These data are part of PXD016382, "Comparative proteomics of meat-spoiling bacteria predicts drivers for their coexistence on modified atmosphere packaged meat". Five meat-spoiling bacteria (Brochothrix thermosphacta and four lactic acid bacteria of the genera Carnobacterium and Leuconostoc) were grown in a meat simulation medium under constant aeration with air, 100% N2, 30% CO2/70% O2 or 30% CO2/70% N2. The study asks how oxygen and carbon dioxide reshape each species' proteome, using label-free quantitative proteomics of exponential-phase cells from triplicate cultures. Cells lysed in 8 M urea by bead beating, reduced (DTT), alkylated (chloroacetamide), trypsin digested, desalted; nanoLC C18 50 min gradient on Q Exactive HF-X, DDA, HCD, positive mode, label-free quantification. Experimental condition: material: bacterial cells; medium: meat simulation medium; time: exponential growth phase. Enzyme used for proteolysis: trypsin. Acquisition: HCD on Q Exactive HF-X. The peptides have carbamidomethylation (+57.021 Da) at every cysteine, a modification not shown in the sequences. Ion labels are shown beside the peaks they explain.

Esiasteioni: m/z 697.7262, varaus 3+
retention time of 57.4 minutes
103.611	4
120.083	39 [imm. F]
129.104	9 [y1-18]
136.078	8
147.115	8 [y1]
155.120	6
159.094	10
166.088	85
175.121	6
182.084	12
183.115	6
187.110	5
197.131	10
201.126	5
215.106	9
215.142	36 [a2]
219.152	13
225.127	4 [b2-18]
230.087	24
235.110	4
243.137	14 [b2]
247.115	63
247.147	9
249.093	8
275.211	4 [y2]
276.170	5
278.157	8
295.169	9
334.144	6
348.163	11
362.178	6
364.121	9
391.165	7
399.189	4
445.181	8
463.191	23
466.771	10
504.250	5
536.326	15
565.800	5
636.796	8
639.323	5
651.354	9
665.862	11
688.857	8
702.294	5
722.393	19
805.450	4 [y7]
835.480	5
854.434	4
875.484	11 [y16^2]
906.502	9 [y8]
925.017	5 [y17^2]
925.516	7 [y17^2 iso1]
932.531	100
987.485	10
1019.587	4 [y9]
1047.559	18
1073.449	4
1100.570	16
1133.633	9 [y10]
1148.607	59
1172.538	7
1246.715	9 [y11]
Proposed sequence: EIVGGFEILNLTNSTDIKK (confidence 99%)
Mods: none | Calculated mass: 2090.1259 Da | Precursor error: +14.7 ppm | Share of listed intensity explained: 20% | Cleavages seen: 9 of 18 | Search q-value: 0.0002 | Source protein: DUF1642 domain-containing protein (RAK27_05600, A0AAW9K192) | Protein positions: 67-85 | Taxon: Carnobacterium maltaromaticum | Observed mass: 2090.157 Da | Stretches of unproven order: E1-I2, G4-I8, N13-I17
Probable second peptide in the scan: VM[Oxidation]TDPIADFLTR [z=2] - y1 175.121, b2 247.115, y2 276.170, b3 348.163, b4 463.191, y4 536.326, y5 651.354, y6 722.393, y7 835.480, y8 932.531, y9 1047.559, y10 1148.607